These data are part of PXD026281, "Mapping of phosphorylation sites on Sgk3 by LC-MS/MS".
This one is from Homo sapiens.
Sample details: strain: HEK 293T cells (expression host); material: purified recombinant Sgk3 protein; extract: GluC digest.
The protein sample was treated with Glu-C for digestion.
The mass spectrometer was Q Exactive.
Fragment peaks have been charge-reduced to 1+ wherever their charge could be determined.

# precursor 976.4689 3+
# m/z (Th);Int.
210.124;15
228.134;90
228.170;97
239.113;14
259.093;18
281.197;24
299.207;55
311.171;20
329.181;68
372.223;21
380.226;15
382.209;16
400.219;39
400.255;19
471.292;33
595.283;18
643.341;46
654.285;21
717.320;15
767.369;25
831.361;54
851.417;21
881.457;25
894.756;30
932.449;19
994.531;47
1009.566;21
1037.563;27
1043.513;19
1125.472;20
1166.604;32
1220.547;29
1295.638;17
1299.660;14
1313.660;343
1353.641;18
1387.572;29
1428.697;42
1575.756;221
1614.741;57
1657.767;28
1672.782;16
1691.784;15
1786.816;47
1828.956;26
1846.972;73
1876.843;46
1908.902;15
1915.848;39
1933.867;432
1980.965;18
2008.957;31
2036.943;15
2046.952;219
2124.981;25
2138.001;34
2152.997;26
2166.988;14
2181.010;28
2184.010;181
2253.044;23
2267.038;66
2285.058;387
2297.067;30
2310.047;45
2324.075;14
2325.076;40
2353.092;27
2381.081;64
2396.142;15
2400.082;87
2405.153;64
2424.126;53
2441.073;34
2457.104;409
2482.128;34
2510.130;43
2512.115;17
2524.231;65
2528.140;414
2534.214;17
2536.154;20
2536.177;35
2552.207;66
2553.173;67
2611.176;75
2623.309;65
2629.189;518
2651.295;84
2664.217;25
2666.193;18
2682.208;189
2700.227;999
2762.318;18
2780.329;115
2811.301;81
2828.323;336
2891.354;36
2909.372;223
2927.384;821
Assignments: int LGG 228.134, b(2) 228.170, int TH 239.113, y(2)-18 259.093, b(3)-18 281.197, b(3) 299.207, int KATA 372.223, b(4) 400.255, b(5) 471.292, b(7) 643.341, y(5) 717.320, y(6) 831.361, b(10) 994.531, y(8) 1043.513, y(21)-17^2+ 1220.547, y(10)-18 1295.638, y(10) 1313.660, y(11) 1428.697, y(12) 1575.756, b(16) 1614.741, y(13)-18 1672.782, y(15) 1876.843, y(16)-18 1915.848, y(16) 1933.867, y(17) 2046.952, y(18)-17 2166.988, y(18) 2184.010, y(19)-18 2267.038, y(19) 2285.058, y(20) 2400.082, b(22) 2405.153, y(21) 2457.104, y(22)-18 2510.130, a(23) 2524.231, y(22) 2528.140, b(23)-18 2534.214, b(23) 2552.207, y(23)-18 2611.176, a(24) 2623.309, y(23) 2629.189, b(24) 2651.295, y(24)-18 2682.208, y(24) 2700.227, b(25)-18 2762.318, b(25) 2780.329, y(25)-17 2811.301, y(25) 2828.323, precursor 2927.384
Top candidate: VKATAGDTHLGGEDFDNRLVNH(cam)FVEE, strong
Theoretical neutral mass: 2926.3846 Da
Explained intensity: 81%
Backbone bonds with an ion: 21 of 25
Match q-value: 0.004
Organism: Homo sapiens
Precursor neutral mass: 2926.385 Da